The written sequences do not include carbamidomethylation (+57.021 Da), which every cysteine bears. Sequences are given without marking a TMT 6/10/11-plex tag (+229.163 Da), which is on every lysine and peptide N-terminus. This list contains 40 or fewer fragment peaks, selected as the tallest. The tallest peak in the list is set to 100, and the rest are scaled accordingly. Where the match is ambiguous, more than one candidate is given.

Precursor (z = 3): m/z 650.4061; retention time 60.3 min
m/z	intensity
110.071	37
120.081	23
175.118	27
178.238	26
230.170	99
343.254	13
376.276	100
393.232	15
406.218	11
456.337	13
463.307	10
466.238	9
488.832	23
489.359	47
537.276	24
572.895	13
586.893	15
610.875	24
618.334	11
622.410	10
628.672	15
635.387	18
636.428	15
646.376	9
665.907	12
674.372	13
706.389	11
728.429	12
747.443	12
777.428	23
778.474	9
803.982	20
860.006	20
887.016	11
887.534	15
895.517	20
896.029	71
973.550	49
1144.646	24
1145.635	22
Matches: {"IIYKPVAGGESK": "secure, 99%"}
Modified residues: only the fixed ones; Formula: C82[13C]12H156N17[15N]3O23; Explained intensity: 43%; Bonds covered: 8 of 11; Taxon: Felis catus; Observed mass: 1948.196 Da; Order not shown by the fragments: P5-V6, G8-E10
Peak identities: y1 at 376.276, y2 at 463.307, y5 at 706.389, y6 at 777.428, y8 at 973.550, y9^2+ at 665.907, y10^2+ at 747.443, y11^2+ at 803.982, b1 at 343.254, b2 at 456.337, b4^2+ at 488.832, b6^2+ at 586.893, b7^2+ at 622.410, tag ion at 230.170

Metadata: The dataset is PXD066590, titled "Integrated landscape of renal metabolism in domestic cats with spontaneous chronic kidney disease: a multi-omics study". Sample organism: Felis catus. Experimental condition: material: kidney medulla. Proteins were proteolysed with trypsin. The instrument was Orbitrap Fusion Lumos.